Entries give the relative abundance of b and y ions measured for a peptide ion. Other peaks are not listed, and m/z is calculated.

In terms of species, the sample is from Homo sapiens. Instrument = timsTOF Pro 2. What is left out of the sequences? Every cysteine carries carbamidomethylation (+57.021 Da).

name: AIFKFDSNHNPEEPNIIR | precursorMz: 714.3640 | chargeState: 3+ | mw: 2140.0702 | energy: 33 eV
MZ,Height (%),label
332.197,65,b3+
460.292,30,b4+
484.264,38,y8++
530.764,15,b9++
587.786,61,b10++
607.360,38,b5+
612.383,32,y5+
767.866,86,y13++
967.521,68,y8+
978.982,100,y16++
1060.521,36,b9+
$$$$

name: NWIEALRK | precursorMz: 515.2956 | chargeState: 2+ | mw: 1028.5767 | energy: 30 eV
MZ,Height (%),label
301.130,8,b2+
303.214,25,y2+
416.298,27,y3+
487.335,28,y4+
614.293,47,b5+
616.378,100,y5+
729.462,53,y6+
883.478,8,b7+
$$$$

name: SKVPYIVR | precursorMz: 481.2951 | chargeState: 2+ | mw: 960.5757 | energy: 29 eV
MZ,Height (%),label
216.134,15,b2+
315.203,12,b3+
550.335,11,y4+
647.388,100,y5+
688.403,3,b6+
746.456,17,y6+
874.551,14,y7+
$$$$

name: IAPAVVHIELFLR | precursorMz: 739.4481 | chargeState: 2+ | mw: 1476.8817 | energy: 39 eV
MZ,Height (%),label
353.218,19,b4+
452.287,100,b5+
548.355,42,y4+
677.398,37,y5+
927.541,37,y7+
1026.609,36,y8+
1125.678,19,y9+
1293.768,22,y11+
$$$$

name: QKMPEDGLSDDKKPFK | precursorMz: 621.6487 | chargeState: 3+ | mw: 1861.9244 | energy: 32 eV
MZ,Height (%),label
257.161,34,b2+
324.216,36,y5++
381.729,25,y6++
388.201,19,b3+
391.234,35,y3+
439.243,31,y7++
482.759,100,y8++
519.329,15,y4+
539.301,37,y9++
567.811,22,y10++
647.424,18,y5+
738.372,46,y13++
786.345,28,b7+
803.893,34,y14++
877.478,30,y7+
964.510,13,y8+
1134.615,22,y10+
1249.642,15,y11+
$$$$

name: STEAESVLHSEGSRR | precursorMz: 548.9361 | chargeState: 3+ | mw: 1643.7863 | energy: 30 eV
MZ,Height (%),label
414.707,64,y7++
471.249,40,y8++
475.274,9,y4+
520.783,74,y9++
564.299,40,y10++
628.821,39,y11++
664.339,100,y12++
728.861,45,y13++
$$$$

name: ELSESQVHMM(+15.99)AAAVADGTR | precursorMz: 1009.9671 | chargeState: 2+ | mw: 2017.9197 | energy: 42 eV
MZ,Height (%),label
276.167,89,y2+
333.188,95,y3+
448.215,100,y4+
459.209,82,b4+
519.252,14,y5+
689.358,32,y7+
760.395,68,y8+
773.368,30,b7+
978.467,59,y10+
1246.567,69,y12+
1686.746,53,b16+
$$$$

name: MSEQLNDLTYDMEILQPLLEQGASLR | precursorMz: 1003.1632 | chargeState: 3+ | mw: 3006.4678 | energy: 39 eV
MZ,Height (%),label
288.203,17,y2+
348.122,60,b3+
375.235,15,y3+
476.181,14,b4+
503.294,41,y5+
542.311,61,y10++
589.265,31,b5+
606.341,41,y11++
631.352,24,y6+
662.883,15,y12++
703.308,6,b6+
760.395,21,y7+
783.946,41,y14++
818.335,21,b7+
873.479,6,y8+
931.419,38,b8+
986.563,16,y9+
1032.467,14,b9+
1083.616,100,y10+
1195.530,24,b10+
1211.674,67,y11+
1310.557,6,b11+
1324.758,14,y12+
1437.842,6,y13+
1441.597,26,b12+
1570.640,18,b13+
1683.724,12,b14+
$$$$

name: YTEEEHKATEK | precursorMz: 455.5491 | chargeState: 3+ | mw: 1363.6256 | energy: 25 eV
MZ,Height (%),label
357.201,63,y6++
448.240,21,y4+
486.243,22,y8++
550.765,100,y9++
576.335,86,y5+
601.288,79,y10++
713.394,16,y6+
$$$$

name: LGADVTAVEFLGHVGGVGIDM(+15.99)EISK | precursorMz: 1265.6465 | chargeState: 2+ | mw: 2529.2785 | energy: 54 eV
MZ,Height (%),label
623.307,100,y5+
727.398,21,b8+
908.439,19,y8+
1220.619,81,y12+
1357.678,21,y13+
1414.699,94,y14+
1622.854,25,b17+
1679.875,21,b18+
$$$$

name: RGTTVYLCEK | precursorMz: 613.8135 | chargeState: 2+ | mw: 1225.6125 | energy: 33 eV
MZ,Height (%),label
416.225,43,b4+
436.186,72,y3+
515.294,65,b5+
549.270,11,y4+
678.357,100,b6+
791.441,26,b7+
951.472,71,b8+
1013.497,60,y8+
$$$$

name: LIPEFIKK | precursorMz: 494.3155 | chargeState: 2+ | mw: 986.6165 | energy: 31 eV
MZ,Height (%),label
275.208,73,y2+
388.292,22,y3+
535.360,57,y4+
664.403,49,y5+
761.456,100,y6+
874.540,41,y7+
$$$$